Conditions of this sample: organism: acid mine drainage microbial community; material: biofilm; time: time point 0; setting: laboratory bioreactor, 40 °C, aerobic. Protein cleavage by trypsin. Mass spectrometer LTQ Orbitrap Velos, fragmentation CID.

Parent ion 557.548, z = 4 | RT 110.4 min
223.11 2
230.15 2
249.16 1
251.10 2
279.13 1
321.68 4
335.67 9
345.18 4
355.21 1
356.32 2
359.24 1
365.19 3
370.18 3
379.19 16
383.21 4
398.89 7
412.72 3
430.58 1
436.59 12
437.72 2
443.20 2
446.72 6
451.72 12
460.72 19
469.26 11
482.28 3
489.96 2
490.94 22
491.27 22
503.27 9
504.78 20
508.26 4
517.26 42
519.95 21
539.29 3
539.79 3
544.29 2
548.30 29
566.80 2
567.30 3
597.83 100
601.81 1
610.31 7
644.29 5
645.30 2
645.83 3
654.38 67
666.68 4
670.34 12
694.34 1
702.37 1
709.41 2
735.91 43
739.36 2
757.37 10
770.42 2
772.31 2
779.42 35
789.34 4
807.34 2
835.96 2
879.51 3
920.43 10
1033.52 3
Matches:
1. TKDPDISYIVSALDNLVAHR (prob. 99%)
Chemical formula: C98H159N27O32; Calculated mass: 2226.1644 Da; Share of listed intensity explained: 92%; Backbone bonds with an ion: 14 of 19; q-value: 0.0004; Observed mass: 2226.163 Da; Order not fixed by the main ion series: T1-K2, P4-D5, N15-L16, A18-R20
Labelled peaks:
383.21 → y3 +AHR
482.28 → y4 +V
709.41 → y6 +NL
355.21 → y6++
412.72 → y7++ +D
469.26 → y8++ +L
504.78 → y9++ +A
548.30 → y10++ +S
597.83 → y11++ +V
398.89 → y11+++
654.38 → y12++ +I
436.59 → y12+++
735.91 → y13++ +Y
490.94 → y13+++
779.42 → y14++ +S
519.95 → y14+++
835.96 → y15++ +I
666.68 → y18+++ +DPD
230.15 → b2 +TK
345.18 → b3 +D
279.13 → b5++ +PD
670.34 → b6 +I
335.67 → b6++
757.37 → b7 +S
379.19 → b7++
920.43 → b8 +Y
460.72 → b8++
1033.52 → b9 +I
517.26 → b9++
566.80 → b10++ +V
610.31 → b11++ +S
645.83 → b12++ +A
702.37 → b13++ +L
539.29 → y10-H2O++
539.79 → y10-NH3++
770.42 → y14-H2O++
739.36 → b7-H2O
370.18 → b7-H2O++
451.72 → b8-H2O++
508.26 → b9-H2O++
601.81 → b11-NH3++
223.11 → int(SY-CO)
251.10 → int(SY)
491.27 → y13+++ isotope
567.30 → b10++ isotope